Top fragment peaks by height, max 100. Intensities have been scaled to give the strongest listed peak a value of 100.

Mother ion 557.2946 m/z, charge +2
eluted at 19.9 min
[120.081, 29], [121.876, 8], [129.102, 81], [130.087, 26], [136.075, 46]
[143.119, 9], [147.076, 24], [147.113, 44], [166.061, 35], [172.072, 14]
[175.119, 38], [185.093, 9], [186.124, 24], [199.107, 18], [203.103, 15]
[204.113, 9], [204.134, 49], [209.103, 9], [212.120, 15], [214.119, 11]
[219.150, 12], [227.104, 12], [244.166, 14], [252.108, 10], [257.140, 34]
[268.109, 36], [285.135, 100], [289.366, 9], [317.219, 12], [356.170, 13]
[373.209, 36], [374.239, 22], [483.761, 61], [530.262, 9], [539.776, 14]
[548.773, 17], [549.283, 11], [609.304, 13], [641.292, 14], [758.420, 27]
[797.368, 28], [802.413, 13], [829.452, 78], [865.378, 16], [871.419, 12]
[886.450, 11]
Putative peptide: FHAGNNVGIGK (very high)
Formula: C49H76N16O14; Mass error: +1.8 ppm; Explained intensity: 58%; Bonds covered: 7 of 10; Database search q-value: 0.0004; Measured neutral mass: 1112.575 Da; Residues whose order the peaks leave open: G4-V7
Assignments: 120.081 -> immonium F, 129.102 -> y1-H2O, 130.087 -> y1-NH3, 147.113 -> y1, 172.072 -> GN internal, 186.124 -> y2-H2O, 204.134 -> y2, 209.103 -> HA internal, 214.119 -> NV internal, 257.140 -> a2, 285.135 -> b2, 317.219 -> y3, 356.170 -> b3, 374.239 -> y4, 483.761 -> y10²⁺, 758.420 -> y8, 797.368 -> b8, 829.452 -> y9

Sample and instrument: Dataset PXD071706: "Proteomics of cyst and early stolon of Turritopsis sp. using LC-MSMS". The protease used was trypsin. MS/MS on LTQ Orbitrap, fragmentation by HCD.